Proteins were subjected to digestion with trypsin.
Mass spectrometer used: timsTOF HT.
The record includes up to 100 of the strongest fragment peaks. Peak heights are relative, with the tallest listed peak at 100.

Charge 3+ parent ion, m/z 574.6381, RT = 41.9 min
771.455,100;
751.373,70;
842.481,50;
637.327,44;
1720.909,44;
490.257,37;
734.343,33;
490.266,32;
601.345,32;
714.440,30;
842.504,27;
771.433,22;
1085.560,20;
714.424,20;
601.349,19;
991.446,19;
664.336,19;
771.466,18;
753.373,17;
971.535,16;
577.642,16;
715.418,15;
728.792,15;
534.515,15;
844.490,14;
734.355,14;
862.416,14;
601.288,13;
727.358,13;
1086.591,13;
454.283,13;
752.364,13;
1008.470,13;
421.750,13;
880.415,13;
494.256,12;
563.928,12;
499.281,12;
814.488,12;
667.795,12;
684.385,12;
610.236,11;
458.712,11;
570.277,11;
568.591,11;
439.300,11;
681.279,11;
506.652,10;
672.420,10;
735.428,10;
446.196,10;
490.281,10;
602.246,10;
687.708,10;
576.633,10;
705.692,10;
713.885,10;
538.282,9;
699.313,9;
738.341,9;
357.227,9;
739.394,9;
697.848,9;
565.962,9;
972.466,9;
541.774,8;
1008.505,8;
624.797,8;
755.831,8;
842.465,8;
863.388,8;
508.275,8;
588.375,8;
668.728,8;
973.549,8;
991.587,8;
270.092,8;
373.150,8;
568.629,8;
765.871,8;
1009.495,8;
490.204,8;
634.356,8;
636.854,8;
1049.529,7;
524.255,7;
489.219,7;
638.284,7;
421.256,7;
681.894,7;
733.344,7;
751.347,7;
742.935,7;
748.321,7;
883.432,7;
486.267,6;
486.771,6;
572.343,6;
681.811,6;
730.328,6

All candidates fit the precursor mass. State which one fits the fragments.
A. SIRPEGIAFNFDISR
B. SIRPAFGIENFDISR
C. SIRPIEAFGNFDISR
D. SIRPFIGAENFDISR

D
A count of matched b and y ions gives 8 for A, 11 for B, 8 for C and 15 for D.

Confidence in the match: 99%
Fragment matches:
b7	771.455
y6	751.373
b8	842.481
y5	637.327
y6-NH3	734.343
y4	490.266
b5	601.345
b10	1085.560
b6	714.424
y9-NH3	991.446
b9	971.535
y7-H2O	862.416
b4	454.283
y9	1008.470
b8 2+	421.750
y7	880.415
a8	814.488
b3	357.227
y7-NH3	863.388
parent-H2O 3+	568.629
b14-NH3 2+	765.871
b9 2+	486.267
b9 2+ isotope	486.771